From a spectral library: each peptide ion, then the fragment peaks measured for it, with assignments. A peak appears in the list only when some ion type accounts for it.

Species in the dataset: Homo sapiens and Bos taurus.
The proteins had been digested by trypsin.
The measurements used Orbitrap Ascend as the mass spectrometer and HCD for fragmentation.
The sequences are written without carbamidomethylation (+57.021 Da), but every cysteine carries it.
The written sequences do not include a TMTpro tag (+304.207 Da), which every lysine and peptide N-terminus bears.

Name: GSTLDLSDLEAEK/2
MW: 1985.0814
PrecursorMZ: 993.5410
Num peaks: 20
305.214 34 tag ion
451.318 100 y1
550.308 14 b3
580.353 34 y2
651.394 49 y3
663.401 16 b4
778.418 76 b5
780.428 23 y4
891.486 27 b6
978.545 26 b7
984.541 73 parent-H2O++
1093.562 71 b8
1095.558 39 y7
1206.651 20 b9
1208.652 44 y8
1317.680 15 b10-H2O
1323.689 24 y9
1335.678 35 b10
1406.752 30 b11
1535.785 24 b12
How sure: 99%

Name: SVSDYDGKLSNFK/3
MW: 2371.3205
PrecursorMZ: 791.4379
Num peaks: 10
305.212 48 tag ion
392.239 51 b1
451.322 92 y1
491.304 51 b2
598.394 46 y2
693.369 66 b4
701.428 78 y7++
730.909 65 b8++
840.470 55 y9++
971.454 100 b6
How sure: 99%

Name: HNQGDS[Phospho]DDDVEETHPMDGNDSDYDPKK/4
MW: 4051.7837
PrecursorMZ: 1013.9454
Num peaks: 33
239.112 5 int TH
305.212 9 tag ion
414.275 6 a1
442.270 14 b1
451.316 14 y1
490.837 100 y3++
548.351 6 y4++
556.312 9 b2
629.882 17 y5++
635.760 6 b9-H3PO4++
636.259 7 b9-H3PO4++ isotope
684.367 7 b3
684.747 8 b9++
730.906 10 y7++
873.953 12 y10++
904.848 6 b13-H2O++
931.469 10 y11++
933.394 8 b14-H3PO4++
980.665 26 y3
989.451 34 parent-H3PO4++++
989.701 97 parent-H3PO4++++ isotope
989.953 91 parent-H3PO4++++ 2nd isotope
1009.692 7 parent-NH3++++
1009.944 10 parent-NH3++++ isotope
1036.503 5 y13-H2O++
1045.513 42 y13++
1270.516 9 b9-H3PO4
1368.494 5 b9
1488.063 7 b24-H3PO4++
1488.566 17 b24-H3PO4++ isotope
1537.046 7 b24++
1627.672 5 b12-H3PO4
1865.767 6 b14-H3PO4
How sure: 99%